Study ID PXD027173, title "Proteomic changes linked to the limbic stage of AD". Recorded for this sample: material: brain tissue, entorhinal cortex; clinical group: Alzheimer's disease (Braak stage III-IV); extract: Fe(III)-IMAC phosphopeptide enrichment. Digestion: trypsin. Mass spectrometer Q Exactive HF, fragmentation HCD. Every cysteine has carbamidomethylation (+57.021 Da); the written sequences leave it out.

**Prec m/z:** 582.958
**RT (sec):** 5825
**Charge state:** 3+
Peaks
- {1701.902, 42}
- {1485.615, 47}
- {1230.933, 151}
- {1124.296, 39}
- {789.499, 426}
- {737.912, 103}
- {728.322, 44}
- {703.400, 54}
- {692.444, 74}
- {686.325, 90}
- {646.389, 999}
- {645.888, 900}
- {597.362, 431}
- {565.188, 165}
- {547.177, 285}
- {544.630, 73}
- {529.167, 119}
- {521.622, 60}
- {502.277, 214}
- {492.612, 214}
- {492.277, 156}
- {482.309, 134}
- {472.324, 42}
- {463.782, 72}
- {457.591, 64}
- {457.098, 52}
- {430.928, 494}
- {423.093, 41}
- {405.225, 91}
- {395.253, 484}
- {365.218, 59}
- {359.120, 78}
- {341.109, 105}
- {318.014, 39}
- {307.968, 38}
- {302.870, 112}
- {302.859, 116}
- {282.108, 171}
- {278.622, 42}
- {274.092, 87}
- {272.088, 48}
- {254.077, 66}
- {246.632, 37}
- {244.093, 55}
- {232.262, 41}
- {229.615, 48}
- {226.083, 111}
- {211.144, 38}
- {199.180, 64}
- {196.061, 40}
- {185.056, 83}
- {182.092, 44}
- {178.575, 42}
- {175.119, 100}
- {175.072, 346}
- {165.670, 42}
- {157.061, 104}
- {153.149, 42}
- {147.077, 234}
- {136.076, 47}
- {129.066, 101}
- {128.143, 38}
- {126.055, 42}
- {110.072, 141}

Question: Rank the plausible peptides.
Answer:
  SSS[Phospho]DPPAVHPPLPPLR [probable, 95%]

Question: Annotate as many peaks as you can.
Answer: 110.072 (imm H), 147.077 (a2), 157.061 (b2-H2O), 175.072 (b2), 175.119 (y1), 211.144 (int(PL)), 244.093 (b3-H3PO4), 359.120 (b4-H3PO4), 365.218 (int(PPAV)), 395.253 (y7(2+)), 405.225 (int(PAVH)), 457.098 (b4), 463.782 (y8(2+)), 482.309 (y4), 502.277 (int(PPAVH)), 597.362 (y11(2+)), 645.888 (y12(2+)), 646.389 (y12(2+) 13C), 692.444 (y6), 703.400 (y13(2+)), 737.912 (y14-H3PO4(2+)), 789.499 (y7)

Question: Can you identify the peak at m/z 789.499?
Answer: Ion: y7. m/z: 789.499. Corresponds to the last 7 residues (PPLPPLR), charge 1+.

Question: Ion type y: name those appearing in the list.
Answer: y1, y4, y6, y7, y8, y11, y12 and y13.